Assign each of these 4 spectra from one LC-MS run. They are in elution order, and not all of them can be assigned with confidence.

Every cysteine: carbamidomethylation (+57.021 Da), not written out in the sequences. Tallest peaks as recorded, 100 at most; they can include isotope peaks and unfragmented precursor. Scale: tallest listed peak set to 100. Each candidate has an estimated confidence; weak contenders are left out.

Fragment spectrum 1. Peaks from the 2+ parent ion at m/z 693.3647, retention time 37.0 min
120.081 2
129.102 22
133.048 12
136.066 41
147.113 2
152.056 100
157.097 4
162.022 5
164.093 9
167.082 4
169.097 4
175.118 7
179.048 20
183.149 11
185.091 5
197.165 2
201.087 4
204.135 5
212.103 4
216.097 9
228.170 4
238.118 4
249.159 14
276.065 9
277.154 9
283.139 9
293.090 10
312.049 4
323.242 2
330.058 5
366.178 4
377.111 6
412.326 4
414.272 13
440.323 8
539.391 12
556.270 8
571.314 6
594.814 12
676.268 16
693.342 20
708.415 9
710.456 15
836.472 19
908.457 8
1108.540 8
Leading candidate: KVVIPPSFAY[Phospho]GK
Confidence in the match: less likely, 30%
Also possible: KVVIPPS[Phospho]FAYGK - less likely, 10%
Observed mass: 1384.715 Da
Peak identities (best match):
ion	m/z
imm(F)	120.081
y1-H2O+	129.102
y1+	147.113
y2+	204.135
b2+	228.170
a4+	412.326
b4+	440.323

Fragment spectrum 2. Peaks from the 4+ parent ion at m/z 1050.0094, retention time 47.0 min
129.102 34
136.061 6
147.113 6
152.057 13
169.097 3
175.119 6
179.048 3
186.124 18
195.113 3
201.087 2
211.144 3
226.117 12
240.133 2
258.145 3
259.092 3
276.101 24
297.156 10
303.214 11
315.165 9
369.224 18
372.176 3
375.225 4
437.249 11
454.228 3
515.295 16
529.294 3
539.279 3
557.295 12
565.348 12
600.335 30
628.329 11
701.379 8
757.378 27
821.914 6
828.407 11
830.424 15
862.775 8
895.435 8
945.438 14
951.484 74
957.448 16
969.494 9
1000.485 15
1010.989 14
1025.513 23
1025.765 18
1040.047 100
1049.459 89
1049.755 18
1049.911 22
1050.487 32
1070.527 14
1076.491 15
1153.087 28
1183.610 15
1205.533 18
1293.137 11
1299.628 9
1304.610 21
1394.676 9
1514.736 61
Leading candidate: no reliable match
Observed mass: 4196.008 Da

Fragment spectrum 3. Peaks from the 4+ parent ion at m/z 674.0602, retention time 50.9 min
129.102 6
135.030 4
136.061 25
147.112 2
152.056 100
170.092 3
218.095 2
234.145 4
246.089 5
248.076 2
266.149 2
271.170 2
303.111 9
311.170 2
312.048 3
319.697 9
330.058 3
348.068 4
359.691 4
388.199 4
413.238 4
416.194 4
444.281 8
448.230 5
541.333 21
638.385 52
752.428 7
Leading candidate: no peptide assigned
Observed mass: 2692.212 Da

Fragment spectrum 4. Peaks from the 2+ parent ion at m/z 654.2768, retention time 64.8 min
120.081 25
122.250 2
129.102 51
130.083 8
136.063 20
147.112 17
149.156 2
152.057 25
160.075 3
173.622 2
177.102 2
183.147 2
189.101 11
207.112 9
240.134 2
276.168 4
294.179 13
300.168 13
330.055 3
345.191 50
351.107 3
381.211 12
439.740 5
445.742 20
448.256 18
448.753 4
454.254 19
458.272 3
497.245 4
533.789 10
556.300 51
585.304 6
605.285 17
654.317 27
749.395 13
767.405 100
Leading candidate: no reliable match
Observed mass: 1306.539 Da

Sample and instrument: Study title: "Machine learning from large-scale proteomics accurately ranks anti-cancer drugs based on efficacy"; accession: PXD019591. Sample source (organism): Homo sapiens. Experimental condition: material: cancer cell line. Protease: trypsin. Data acquired on Q Exactive Plus.